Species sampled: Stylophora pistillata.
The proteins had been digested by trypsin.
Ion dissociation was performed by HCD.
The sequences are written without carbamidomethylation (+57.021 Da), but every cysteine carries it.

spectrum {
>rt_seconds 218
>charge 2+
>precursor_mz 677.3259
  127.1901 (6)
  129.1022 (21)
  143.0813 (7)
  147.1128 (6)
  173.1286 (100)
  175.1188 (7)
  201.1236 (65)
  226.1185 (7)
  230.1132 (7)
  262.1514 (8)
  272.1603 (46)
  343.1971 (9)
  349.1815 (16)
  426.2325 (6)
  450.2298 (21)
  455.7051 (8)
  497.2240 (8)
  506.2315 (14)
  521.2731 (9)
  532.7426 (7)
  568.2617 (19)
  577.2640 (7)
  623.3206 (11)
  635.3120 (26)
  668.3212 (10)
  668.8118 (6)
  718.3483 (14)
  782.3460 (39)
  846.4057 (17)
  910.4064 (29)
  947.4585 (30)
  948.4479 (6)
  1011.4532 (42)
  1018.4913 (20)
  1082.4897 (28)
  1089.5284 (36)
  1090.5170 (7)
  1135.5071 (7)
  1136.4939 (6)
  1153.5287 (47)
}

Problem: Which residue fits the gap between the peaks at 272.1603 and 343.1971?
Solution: Between the peaks lies a gap of 71.0368, matching alanine (A), for which the residue mass is 71.0371.

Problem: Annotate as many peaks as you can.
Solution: [(173.1286, "a2"), (201.1236, "b2"), (1153.5287, "y11"), (272.1603, "b3"), (1011.4532, "y9"), (782.3460, "y7"), (1089.5284, "y11-64"), (947.4585, "y9-64"), (910.4064, "y8"), (1082.4897, "y10"), (635.3120, "y6"), (450.2298, "y4"), (1018.4913, "y10-64"), (568.2617, "y11-18^2"), (846.4057, "y8-64"), (349.1815, "y3"), (506.2315, "y9^2"), (718.3483, "y7-64"), (668.3212, "precursor-18^2"), (343.1971, "b4"), (521.2731, "y5"), (262.1514, "y2"), (455.7051, "y8^2"), (497.2240, "y9-18^2"), (175.1188, "y1"), (577.2640, "y11^2"), (532.7426, "y10-18^2"), (1135.5071, "y11-18"), (143.0813, "int(AA)"), (230.1132, "int(TQ)"), (1136.4939, "y11-17"), (668.8118, "precursor-17^2"), (426.2325, "b5-18")]

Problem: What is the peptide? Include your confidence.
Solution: TVAATQM[+15.9949]NATSSR - very strong

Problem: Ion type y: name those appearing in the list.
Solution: y1, y2, y3, y4, y5, y6, y7, y8, y9, y10 and y11.

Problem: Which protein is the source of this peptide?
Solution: Kinesin-like protein 6 (Kif28p, A0A2B4RKA6), residues 199 to 211.